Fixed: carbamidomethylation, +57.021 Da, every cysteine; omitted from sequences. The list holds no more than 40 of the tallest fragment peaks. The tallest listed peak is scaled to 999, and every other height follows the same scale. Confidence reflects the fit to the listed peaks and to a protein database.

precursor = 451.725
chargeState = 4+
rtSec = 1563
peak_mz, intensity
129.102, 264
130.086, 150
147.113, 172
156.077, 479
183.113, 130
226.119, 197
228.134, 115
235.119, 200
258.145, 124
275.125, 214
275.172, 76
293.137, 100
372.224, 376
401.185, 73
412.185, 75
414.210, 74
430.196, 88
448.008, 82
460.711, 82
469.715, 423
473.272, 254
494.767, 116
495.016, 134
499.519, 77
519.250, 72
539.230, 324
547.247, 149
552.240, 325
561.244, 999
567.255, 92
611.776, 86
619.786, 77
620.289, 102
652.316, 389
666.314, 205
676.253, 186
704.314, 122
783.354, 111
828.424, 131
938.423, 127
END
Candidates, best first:
#1 DDRSSDSRTTPITPQK - 90%
Calculated monoisotopic mass: 1802.8759 Da
Explained intensity: 43%
Bond coverage: 6 of 15
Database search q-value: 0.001
Protein's organism: Trichoplusia ni
Measured neutral mass: 1802.871 Da
Order taken from the database: D1-D6, S7-T10, P11-I12
Explained peaks: 147.113 = y1, 275.172 = y2, 372.224 = y3, 473.272 = y4, 676.253 = b6, 561.244 = b10(2+), 666.314 = b12(2+), 129.102 = y1-18, 130.086 = y1-17, 258.145 = y2-17, 228.134 = y4-18(2+), 552.240 = b10-18(2+)

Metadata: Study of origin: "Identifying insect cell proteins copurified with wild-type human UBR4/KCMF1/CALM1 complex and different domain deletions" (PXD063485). In terms of species, the sample is from Trichoplusia ni. Recorded for this sample: strain: High Five cells; material: purified recombinant human UBR4/KCMF1/CALM1 complex with copurified insect proteins; extract: HisTrap affinity and size-exclusion purification. For digestion, trypsin was used. The instrument was Orbitrap Exploris 480, and the fragmentation method was HCD.